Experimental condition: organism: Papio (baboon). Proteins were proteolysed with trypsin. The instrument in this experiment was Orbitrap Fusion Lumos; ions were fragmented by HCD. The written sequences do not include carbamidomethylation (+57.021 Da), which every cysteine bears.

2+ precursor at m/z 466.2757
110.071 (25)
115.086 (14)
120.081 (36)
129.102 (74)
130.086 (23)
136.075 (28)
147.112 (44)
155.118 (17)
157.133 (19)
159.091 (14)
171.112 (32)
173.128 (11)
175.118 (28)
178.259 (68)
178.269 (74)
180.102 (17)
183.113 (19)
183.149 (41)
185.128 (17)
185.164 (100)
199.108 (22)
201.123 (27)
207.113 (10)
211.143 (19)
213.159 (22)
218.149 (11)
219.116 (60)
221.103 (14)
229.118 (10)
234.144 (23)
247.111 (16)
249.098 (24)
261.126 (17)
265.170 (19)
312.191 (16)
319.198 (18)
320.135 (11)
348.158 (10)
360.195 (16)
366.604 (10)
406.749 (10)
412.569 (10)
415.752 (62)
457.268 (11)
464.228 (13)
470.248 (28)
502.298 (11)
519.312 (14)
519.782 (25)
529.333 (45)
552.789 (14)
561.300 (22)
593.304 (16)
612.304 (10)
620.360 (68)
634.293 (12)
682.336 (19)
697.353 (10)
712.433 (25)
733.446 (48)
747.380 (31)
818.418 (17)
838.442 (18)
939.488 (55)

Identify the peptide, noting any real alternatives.
* TPLTATISK | 0.99

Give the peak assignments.
147.112 is y1; 234.144 is y2; 519.312 is y5; 620.360 is y6; 733.446 is y7; 415.752 is y8^2; 199.108 is b2; 312.191 is b3; 129.102 is y1-H2O; 130.086 is y1-NH3; 406.749 is y8-H2O^2; 171.112 is a2; 457.268 is precursor-H2O^2

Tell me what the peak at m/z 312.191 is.
m/z 312.191 corresponds to b3, i.e. the first 3 residues (TPL), charge 1+.

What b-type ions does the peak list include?
b2 and b3.

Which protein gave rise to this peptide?
Ig-like domain-containing protein (A0A8I5NP40, Papio anubis), residues 220 to 228; number of other genes with the same peptide: 2.